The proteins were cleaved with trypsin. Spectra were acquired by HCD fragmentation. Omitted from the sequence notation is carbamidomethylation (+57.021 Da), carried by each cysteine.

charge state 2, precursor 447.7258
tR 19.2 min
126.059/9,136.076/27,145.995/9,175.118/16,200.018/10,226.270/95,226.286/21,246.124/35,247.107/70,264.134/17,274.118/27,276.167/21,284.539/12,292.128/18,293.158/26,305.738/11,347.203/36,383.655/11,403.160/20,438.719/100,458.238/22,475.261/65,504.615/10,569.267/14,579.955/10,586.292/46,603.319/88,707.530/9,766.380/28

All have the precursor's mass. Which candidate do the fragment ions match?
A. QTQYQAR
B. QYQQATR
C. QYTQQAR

QYQQATR, choice B.

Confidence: 0.99
Peak labels: 136.076 (imm Y); 175.118 (y1); 264.134 (a2); 274.118 (b2-H2O); 276.167 (y2); 292.128 (b2); 293.158 (y5-H2O++); 347.203 (y3); 403.160 (b3-NH3); 438.719 (precursor-H2O++); 458.238 (y4-NH3); 475.261 (y4); 586.292 (y5-NH3); 603.319 (y5); 766.380 (y6)